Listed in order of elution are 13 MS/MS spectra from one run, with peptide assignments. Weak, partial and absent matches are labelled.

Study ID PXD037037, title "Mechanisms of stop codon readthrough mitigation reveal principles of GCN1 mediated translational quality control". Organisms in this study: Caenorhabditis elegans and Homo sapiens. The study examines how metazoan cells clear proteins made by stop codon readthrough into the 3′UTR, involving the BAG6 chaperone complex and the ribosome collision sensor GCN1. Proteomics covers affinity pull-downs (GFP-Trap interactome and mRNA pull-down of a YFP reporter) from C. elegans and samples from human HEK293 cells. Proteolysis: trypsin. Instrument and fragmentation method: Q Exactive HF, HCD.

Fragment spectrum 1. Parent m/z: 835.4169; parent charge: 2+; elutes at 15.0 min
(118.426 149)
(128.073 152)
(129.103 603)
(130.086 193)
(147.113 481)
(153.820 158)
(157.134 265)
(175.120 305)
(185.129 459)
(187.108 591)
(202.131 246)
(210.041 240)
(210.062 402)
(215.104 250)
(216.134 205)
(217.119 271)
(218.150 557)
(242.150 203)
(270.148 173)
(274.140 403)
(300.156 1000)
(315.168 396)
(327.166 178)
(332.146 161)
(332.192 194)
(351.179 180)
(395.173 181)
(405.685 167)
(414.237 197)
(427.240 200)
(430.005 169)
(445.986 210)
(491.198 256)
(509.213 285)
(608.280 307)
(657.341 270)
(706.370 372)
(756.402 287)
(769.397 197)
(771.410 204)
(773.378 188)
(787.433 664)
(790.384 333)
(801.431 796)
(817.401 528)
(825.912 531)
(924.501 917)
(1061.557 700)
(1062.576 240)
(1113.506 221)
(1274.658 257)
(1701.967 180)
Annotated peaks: 175.120 = y1, 315.168 = int. TNV, 351.179 = int. HNV, 395.173 = b3, 414.237 = int. TNVV, 491.198 = b4-H2O, 509.213 = b4, 608.280 = b5, 706.370 = y13^2, 787.433 = y8, 825.912 = p-H2O^2, 924.501 = y9, 1061.557 = y10, 1274.658 = y12
Top hit: EQHNVHHAATNVVGR as its M+1 isotope
Chance of being right: 90%
Calculated monoisotopic mass: 1667.8240 Da
Residues whose order the peaks leave open: E1-Q2, A8-G14

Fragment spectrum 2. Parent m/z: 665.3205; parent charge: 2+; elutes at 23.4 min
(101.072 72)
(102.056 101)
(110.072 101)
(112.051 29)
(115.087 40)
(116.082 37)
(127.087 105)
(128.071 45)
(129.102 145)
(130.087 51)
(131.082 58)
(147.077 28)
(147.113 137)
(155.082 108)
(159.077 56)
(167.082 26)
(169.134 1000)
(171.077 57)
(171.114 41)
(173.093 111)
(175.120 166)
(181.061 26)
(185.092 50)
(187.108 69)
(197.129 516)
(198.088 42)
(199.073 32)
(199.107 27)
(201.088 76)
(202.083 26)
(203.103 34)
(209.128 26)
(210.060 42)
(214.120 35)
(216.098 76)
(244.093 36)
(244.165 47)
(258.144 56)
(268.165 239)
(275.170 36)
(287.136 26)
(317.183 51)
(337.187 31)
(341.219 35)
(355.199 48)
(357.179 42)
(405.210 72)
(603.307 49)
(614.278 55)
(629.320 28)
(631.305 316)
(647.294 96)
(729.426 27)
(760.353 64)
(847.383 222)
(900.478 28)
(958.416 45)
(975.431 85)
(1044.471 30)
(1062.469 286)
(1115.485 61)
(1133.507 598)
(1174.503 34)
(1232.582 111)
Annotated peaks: 101.072 = imm. Q, 102.056 = imm. E, 131.082 = int. AS-CO, 159.077 = int. AS, 169.134 = a2, 171.114 = int. VA, 175.120 = y1, 197.129 = b2, 198.088 = int. SQ-H2O, 216.098 = int. SQ, 258.144 = int. VAS, 268.165 = b3, 287.136 = y2-NH3, 337.187 = b4-H2O, 355.199 = b4, 405.210 = y3, 614.278 = y5-NH3, 631.305 = y5, 760.353 = y6, 847.383 = y7, 958.416 = y8-NH3, 975.431 = y8, 1044.471 = y9-H2O, 1062.469 = y9, 1115.485 = y10-H2O, 1133.507 = y10, 1232.582 = y11
Top hit: PVASQSEPETER
Chance of being right: 99%
Calculated monoisotopic mass: 1328.6208 Da
Residues whose order the peaks leave open: P8-E9, T10-E11

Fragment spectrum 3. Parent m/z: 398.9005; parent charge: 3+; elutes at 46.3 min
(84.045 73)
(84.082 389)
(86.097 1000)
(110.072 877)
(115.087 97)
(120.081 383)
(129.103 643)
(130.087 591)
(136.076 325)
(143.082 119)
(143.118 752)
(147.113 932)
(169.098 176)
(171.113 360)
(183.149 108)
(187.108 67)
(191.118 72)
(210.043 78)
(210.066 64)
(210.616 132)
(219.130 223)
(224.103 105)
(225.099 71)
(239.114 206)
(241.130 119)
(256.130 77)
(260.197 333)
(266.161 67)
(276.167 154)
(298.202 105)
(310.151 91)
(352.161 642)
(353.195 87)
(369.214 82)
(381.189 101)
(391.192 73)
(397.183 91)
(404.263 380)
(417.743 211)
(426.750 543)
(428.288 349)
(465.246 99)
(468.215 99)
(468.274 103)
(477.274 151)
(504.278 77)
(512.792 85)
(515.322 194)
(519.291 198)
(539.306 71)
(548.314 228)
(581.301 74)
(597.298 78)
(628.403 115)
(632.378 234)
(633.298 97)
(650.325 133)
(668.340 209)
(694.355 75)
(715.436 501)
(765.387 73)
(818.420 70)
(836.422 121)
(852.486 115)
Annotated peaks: 84.082 = imm. K-NH3, 86.097 = imm. L/I, 110.072 = imm. H, 115.087 = int. AA-CO, 129.103 = y1-H2O, 130.087 = y1-NH3, 143.082 = int. AA, 143.118 = a2, 147.113 = y1, 169.098 = int. PA, 171.113 = b2, 225.099 = int. HS, 239.114 = int. TH, 256.130 = int. SPA, 260.197 = y2, 310.151 = int. ATH, 369.214 = int. LSPA, 381.189 = int. AATH, 397.183 = int. ATHS, 417.743 = y8-H2O^2, 426.750 = y8^2, 428.288 = y4, 468.274 = y9-H2O^2, 477.274 = y9^2, 504.278 = y10-NH3^2, 512.792 = y10^2, 515.322 = y5, 539.306 = y11-H2O^2, 548.314 = y11^2, 628.403 = y6, 715.436 = y7, 852.486 = y8
Top hit: VAATHSLSPALK
Chance of being right: 99%
Calculated monoisotopic mass: 1193.6768 Da
Termini: one end was not made by the enzyme
Residues whose order the peaks leave open: P9-A10

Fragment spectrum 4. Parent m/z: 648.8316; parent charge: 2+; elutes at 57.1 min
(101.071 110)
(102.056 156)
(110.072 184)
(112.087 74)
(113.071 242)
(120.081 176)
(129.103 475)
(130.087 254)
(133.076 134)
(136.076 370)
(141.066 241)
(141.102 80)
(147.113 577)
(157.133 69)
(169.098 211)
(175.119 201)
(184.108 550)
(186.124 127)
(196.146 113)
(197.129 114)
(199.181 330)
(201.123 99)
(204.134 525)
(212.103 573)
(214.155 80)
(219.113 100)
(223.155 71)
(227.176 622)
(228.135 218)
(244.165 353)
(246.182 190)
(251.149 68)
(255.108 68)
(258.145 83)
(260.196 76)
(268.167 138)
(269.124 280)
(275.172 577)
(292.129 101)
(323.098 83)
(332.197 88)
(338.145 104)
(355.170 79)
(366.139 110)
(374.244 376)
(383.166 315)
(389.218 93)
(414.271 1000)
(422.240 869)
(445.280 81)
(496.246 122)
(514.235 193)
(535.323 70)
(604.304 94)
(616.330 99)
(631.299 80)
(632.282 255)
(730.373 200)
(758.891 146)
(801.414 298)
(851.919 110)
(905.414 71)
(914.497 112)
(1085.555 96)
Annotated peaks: 113.071 = a1, 129.103 = y1-H2O, 130.087 = y1-NH3, 141.066 = b1, 147.113 = y1, 184.108 = a2, 212.103 = b2, 246.182 = y2, 268.167 = int. PAV, 269.124 = b3, 355.170 = a4, 366.139 = b4-NH3, 383.166 = b4, 414.271 = y4, 496.246 = b5, 616.330 = y6, 730.373 = y7, 801.414 = y8, 914.497 = y9, 1085.555 = y11
Top hit: [Delta:H(2)C(2)]-NAGNLANSDPAVK
Chance of being right: 85%
Close rivals: none of these, probability 15%
Calculated monoisotopic mass: 1295.6470 Da
Residues whose order the peaks leave open: S8-D9, P10-A11

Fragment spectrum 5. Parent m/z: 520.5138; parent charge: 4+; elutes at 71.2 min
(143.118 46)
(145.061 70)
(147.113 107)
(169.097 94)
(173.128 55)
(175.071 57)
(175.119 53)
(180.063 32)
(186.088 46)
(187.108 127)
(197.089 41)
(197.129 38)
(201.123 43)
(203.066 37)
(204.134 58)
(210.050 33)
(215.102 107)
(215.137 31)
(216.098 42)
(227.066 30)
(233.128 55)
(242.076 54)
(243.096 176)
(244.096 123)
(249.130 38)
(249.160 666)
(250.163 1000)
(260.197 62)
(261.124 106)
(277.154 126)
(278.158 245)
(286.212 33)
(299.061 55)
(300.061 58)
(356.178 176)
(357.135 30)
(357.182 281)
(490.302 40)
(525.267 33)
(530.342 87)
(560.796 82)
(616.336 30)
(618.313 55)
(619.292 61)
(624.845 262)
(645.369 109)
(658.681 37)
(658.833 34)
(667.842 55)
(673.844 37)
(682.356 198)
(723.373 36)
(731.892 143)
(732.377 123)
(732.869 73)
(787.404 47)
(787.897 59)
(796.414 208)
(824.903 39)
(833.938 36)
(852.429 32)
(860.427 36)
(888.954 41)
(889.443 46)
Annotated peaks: 147.113 = y1, 187.108 = a2, 215.102 = b2, 530.342 = y4, 616.336 = y10-NH3^2, 624.845 = y10^2, 645.369 = y5, 673.844 = y11-NH3^2, 682.356 = y11^2, 723.373 = y12-NH3^2, 731.892 = y12^2, 787.404 = y13-H2O^2, 787.897 = y13-NH3^2, 796.414 = y13^2, 888.954 = y15^2
Top hit: VDSGQEVDGRNYIDNLRK as its M+1 isotope
Chance of being right: 99%
Calculated monoisotopic mass: 2077.0188 Da
Residues whose order the peaks leave open: V1-D2, G4-Q5, G9-I13, N15-R17

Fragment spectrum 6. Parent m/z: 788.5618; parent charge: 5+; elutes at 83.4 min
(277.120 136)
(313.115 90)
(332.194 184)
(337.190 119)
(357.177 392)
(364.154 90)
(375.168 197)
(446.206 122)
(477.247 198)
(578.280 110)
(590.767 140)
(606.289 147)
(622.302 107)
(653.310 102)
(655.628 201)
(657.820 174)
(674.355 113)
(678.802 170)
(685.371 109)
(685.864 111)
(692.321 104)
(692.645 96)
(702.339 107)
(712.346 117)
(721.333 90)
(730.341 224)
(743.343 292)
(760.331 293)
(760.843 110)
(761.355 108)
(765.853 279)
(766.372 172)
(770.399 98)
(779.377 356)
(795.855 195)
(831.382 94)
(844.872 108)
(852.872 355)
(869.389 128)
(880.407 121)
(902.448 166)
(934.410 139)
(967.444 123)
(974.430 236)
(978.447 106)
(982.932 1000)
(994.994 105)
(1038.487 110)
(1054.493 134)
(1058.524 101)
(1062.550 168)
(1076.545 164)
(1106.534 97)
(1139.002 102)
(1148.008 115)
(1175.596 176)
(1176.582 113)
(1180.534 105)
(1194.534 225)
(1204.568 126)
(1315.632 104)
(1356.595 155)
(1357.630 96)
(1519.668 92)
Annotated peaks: 277.120 = int. EF, 337.190 = int. PPAA, 364.154 = b3, 375.168 = int. PYN, 446.206 = int. PYNA, 477.247 = y4, 606.289 = y5, 655.628 = y17^3, 678.802 = y12^2, 721.333 = b14-H2O^2, 730.341 = b14^2, 743.343 = y6, 760.331 = y13^2, 765.853 = b15^2, 795.855 = y14^2, 852.872 = y15^2, 869.389 = b7, 880.407 = y7, 934.410 = y16^2, 967.444 = y8, 974.430 = y17-NH3^2, 978.447 = b19-NH3^2, 982.932 = y17^2, 1139.002 = y20-NH3^2, 1194.534 = b11, 1356.595 = y12, 1519.668 = y13
Top hit: SEFEGYRPNGGPPAAISNQPYNAYSNTSSHHETSNR as its M+2 isotope
Chance of being right: 85%
Close rivals: none of these, probability 15%
Calculated monoisotopic mass: 3935.7484 Da
Residues whose order the peaks leave open: S1-F3, E4-R7, P8-G11, P12-A14, I16-Q19, S25-S28, T33-R36

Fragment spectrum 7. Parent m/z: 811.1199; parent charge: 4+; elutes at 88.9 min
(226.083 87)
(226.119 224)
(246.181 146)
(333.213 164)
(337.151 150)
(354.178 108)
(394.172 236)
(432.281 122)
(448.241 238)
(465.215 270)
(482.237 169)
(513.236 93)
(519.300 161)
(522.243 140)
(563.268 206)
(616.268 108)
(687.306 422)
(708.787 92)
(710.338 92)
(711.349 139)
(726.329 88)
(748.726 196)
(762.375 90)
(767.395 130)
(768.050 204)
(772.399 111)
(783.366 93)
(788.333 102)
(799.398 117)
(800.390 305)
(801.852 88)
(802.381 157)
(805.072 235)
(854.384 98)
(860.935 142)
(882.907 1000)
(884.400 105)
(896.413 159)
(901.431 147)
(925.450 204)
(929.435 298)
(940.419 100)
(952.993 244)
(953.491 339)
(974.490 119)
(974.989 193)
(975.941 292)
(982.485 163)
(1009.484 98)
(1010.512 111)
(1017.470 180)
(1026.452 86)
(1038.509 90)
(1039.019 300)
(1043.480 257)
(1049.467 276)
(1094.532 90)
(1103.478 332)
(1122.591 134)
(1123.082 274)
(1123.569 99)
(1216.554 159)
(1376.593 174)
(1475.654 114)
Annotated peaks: 432.281 = y4, 465.215 = b8^2, 513.236 = b9-H2O^2, 522.243 = b9^2, 563.268 = b10-NH3^2, 616.268 = b5, 687.306 = b6, 772.399 = a7, 783.366 = b7-NH3, 800.390 = b7, 882.907 = y15^2, 929.435 = b8, 940.419 = y16^2, 975.941 = y17^2, 1026.452 = b9-NH3, 1043.480 = b9, 1049.467 = y18^2, 1103.478 = y10-NH3, 1475.654 = b13
Top hit: QSRDEAIENVM[Oxidation]ADPNNYRDDDDVETLAK as its M+2 isotope
Chance of being right: 90%
Calculated monoisotopic mass: 3238.4320 Da
Residues whose order the peaks leave open: Q1-E5, P14-E24, T25-K28

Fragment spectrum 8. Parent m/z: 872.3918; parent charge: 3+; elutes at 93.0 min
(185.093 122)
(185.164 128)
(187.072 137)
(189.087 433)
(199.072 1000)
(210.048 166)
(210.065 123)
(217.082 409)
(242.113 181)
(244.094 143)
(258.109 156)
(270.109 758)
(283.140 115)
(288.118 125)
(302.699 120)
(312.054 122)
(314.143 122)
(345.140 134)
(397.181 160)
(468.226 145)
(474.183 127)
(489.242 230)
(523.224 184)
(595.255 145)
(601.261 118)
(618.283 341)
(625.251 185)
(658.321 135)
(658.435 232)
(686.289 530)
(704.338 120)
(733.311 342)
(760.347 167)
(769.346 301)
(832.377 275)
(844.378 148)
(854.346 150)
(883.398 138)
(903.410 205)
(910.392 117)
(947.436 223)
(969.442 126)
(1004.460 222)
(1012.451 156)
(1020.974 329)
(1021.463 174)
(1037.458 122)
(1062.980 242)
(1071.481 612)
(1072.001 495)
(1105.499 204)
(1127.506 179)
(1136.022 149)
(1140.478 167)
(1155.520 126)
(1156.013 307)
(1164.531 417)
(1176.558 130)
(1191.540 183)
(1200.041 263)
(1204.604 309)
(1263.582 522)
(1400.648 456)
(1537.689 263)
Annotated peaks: 187.072 = int. GE, 189.087 = a2, 199.072 = b2-H2O, 217.082 = b2, 244.094 = y2-H2O, 258.109 = int. AGE, 270.109 = b3-H2O, 288.118 = b3, 345.140 = b4, 397.181 = int. HSAT, 474.183 = b5, 489.242 = y4, 601.261 = y5-NH3, 618.283 = y5, 733.311 = y6, 760.347 = y14-H2O^2, 769.346 = y14^2, 832.377 = y7, 883.398 = b17-H2O^2, 903.410 = y8, 947.436 = y17^2, 1004.460 = y9, 1012.451 = y18-NH3^2, 1020.974 = y18^2, 1062.980 = y19-NH3^2, 1071.481 = y19^2, 1105.499 = y10, 1127.506 = y20-NH3^2, 1136.022 = y20^2, 1155.520 = y21-H2O^2, 1156.013 = y21-NH3^2, 1164.531 = y21^2, 1176.558 = y11, 1191.540 = y22-NH3^2, 1200.041 = y22^2, 1263.582 = y12, 1400.648 = y13, 1537.689 = y14
Top hit: DTAGETFENIHHSATTAVDEAREN
Chance of being right: 99%
Calculated monoisotopic mass: 2614.1532 Da
Termini: one end was not made by the enzyme
Residues whose order the peaks leave open: D1-T2, E8-I10, A21-N24

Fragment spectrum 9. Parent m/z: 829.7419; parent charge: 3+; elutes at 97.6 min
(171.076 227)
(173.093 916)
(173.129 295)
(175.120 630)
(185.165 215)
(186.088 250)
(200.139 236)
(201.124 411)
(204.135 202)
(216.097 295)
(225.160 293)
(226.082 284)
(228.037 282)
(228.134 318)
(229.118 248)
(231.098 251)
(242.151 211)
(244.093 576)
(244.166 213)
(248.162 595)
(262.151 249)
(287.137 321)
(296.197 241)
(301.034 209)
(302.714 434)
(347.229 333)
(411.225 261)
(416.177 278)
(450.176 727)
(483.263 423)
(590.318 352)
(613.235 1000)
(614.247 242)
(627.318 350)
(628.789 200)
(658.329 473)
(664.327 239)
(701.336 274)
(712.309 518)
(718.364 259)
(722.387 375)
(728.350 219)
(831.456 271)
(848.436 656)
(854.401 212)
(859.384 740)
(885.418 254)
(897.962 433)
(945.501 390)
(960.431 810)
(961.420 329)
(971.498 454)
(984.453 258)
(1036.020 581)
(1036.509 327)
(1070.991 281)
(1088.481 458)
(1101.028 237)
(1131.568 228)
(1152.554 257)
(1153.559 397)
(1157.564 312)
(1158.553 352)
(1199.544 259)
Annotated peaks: 173.093 = b2, 248.162 = y2, 287.137 = b3, 347.229 = y3, 416.177 = b4, 590.318 = y5, 628.789 = b11^2, 701.336 = y6-NH3, 718.364 = y6, 831.456 = y7, 848.436 = y14^2, 897.962 = y15^2, 945.501 = y8, 971.498 = y16^2, 1036.020 = y17^2, 1131.568 = y9, 1157.564 = y19^2, 1199.544 = b10
Top hit: TANEEFVHRDGVWNLQNEVTK as its M+1 isotope
Chance of being right: 99%
Calculated monoisotopic mass: 2485.1986 Da
Residues whose order the peaks leave open: T1-A2, H8-D10, N17-E18, T20-K21

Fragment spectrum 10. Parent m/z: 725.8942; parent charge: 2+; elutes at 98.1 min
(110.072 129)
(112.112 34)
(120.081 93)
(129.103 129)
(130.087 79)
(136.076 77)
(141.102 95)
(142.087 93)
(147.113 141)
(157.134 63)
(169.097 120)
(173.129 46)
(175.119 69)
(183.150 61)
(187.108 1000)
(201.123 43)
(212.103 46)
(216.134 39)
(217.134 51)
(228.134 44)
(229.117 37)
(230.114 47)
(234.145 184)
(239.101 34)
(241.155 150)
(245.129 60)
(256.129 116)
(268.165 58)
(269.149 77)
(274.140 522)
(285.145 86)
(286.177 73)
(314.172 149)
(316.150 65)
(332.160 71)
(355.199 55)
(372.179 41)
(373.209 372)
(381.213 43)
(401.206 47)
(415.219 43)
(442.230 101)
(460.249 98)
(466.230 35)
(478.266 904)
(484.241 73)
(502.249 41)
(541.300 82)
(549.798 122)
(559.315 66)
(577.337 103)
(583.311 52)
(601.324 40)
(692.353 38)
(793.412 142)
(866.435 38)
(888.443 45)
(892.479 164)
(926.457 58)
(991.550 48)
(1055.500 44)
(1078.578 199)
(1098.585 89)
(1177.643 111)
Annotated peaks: 120.081 = imm. F, 129.103 = y1-H2O, 130.087 = y1-NH3, 147.113 = y1, 169.097 = int. VS-H2O, 187.108 = int. VS, 201.123 = int. EV-CO, 216.134 = y2-H2O, 217.134 = int. PF-CO, 229.117 = int. EV, 234.145 = y2, 245.129 = int. PF, 256.129 = b2-H2O, 274.140 = b2, 286.177 = int. K[Carboxymethyl]V, 316.150 = int. VSE, 332.160 = int. PFS, 355.199 = b3-H2O, 373.209 = b3, 381.213 = y3, 415.219 = int. VVSE, 442.230 = b4-H2O, 478.266 = y4, 541.300 = b5-H2O, 559.315 = b5, 577.337 = y5, 793.412 = y7, 892.479 = y8, 991.550 = y9, 1078.578 = y10, 1177.643 = y11
Top hit: SK[Carboxymethyl]VSVVSEVPFSK
Chance of being right: 75%
Close rivals: none of these, probability 25%

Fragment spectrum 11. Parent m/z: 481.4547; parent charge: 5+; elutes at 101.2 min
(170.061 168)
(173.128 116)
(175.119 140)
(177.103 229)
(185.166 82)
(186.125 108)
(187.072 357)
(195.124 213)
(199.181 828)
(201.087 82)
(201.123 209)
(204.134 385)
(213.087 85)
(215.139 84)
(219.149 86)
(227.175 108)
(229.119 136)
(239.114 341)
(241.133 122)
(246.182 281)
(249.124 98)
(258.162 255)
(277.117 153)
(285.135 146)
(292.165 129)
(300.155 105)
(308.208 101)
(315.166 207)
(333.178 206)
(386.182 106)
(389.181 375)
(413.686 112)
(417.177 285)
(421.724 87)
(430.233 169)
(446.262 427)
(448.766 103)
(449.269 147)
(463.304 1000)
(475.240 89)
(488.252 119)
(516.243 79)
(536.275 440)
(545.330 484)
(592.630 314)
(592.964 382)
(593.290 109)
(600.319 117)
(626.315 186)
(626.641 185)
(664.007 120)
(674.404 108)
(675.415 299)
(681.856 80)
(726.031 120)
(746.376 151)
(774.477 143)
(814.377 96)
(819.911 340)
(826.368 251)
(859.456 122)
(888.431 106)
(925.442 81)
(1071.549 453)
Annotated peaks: 199.181 = a2, 227.175 = b2, 246.182 = y2, 300.155 = int. IDA, 386.182 = int. THF, 421.724 = y7-NH3^2, 430.233 = y7^2, 536.275 = y9^2, 592.630 = y14^3, 592.964 = y14^3 isotope, 600.319 = y10^2, 626.315 = y15^3, 664.007 = y16^3, 681.856 = y11^2, 726.031 = y18^3, 746.376 = y12^2, 819.911 = y13^2, 859.456 = y7, 888.431 = y14^2, 1071.549 = y9
Top hit: LIDALTHFEYKPDQAREEVK as its M+1 isotope
Chance of being right: 99%
Calculated monoisotopic mass: 2401.2278 Da
Residues whose order the peaks leave open: D3-A4, P12-D13, Q14-E18, V19-K20

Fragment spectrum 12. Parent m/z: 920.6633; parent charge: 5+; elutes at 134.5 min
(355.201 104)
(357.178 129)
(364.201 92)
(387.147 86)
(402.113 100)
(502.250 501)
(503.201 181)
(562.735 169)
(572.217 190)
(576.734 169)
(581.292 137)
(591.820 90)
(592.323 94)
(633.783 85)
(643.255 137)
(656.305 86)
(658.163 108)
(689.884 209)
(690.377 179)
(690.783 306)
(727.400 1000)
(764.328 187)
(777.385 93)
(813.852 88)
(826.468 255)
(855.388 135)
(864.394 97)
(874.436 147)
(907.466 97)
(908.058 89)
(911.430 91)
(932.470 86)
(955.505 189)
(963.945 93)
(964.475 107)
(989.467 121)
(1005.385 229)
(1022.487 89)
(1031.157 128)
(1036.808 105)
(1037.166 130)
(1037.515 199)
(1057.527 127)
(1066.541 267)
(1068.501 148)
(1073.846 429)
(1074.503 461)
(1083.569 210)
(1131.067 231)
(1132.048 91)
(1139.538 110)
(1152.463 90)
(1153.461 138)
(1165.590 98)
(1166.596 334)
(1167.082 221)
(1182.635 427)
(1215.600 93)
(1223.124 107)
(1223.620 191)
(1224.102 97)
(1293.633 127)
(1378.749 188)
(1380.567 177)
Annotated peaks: 355.201 = y6-H2O^2, 357.178 = int. EQV, 364.201 = y6^2, 502.250 = y4, 503.201 = b9^2, 576.734 = b10^2, 581.292 = int. PEKPE, 591.820 = y10^2, 592.323 = y10^2 isotope, 656.305 = b6, 689.884 = y12^2, 690.783 = b12^2, 727.400 = y6, 764.328 = b13^2, 813.852 = b14^2, 826.468 = y7, 855.388 = b15-H2O^2, 864.394 = b15^2, 874.436 = y15-NH3^2, 932.470 = y16^2, 955.505 = y8, 963.945 = b17^2, 1005.385 = b9, 1031.157 = b27^3, 1066.541 = y9-NH3, 1068.501 = b19-NH3^2, 1073.846 = b28^3, 1083.569 = y9, 1132.048 = b20-H2O^2, 1152.463 = b10, 1153.461 = b10 isotope, 1165.590 = y10-NH3, 1166.596 = y10-NH3 isotope, 1182.635 = y10, 1223.124 = y21^2, 1223.620 = y21^2 isotope, 1378.749 = y12, 1380.567 = b12
Top hit: RPTADDSM[Oxidation]DFLDFVTAKPEKPEQVVEEQPVVQEVPKPEEK as its M+2 isotope
Chance of being right: 90%
Calculated monoisotopic mass: 4596.2582 Da
Residues whose order the peaks leave open: R1-D6, S7-D9, L11-D12, A16-K17, P18-E19, K20-V24, V25-E27, P29-V30, P35-K36, P37-K40

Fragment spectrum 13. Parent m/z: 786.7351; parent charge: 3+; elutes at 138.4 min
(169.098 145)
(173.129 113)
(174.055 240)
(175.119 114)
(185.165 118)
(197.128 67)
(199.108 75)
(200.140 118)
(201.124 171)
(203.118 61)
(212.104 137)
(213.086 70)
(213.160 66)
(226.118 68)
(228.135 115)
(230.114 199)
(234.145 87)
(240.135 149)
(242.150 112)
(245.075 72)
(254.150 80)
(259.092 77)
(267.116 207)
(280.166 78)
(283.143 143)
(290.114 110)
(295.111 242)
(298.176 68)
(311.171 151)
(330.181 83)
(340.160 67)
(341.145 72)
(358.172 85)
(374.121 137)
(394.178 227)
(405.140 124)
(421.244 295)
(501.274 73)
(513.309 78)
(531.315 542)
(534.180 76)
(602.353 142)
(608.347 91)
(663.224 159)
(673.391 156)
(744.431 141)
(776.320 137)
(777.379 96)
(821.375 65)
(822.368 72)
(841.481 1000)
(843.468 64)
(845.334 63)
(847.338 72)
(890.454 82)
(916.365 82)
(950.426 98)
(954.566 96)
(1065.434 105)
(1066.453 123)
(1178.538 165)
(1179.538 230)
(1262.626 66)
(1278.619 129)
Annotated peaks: 234.145 = y2, 240.135 = int. PAA, 280.166 = int. PTV-H2O, 290.114 = b2, 298.176 = int. PTV, 311.171 = int. PAAA, 340.160 = int. QTQ-H2O, 358.172 = int. QTQ, 374.121 = int. DEE, 405.140 = b3, 421.244 = y9^2, 513.309 = y5-H2O, 531.315 = y5, 534.180 = b4, 602.353 = y6, 663.224 = b5, 673.391 = y7, 744.431 = y8, 776.320 = b6, 841.481 = y9, 916.365 = b8-H2O, 954.566 = y10
Top hit: AW[Dioxidation]DEEIASIQTQLPAAAPTVSK
Chance of being right: 90%
Calculated monoisotopic mass: 2357.1751 Da
Residues whose order the peaks leave open: A1-W2, A7-Q12, P18-V20, S21-K22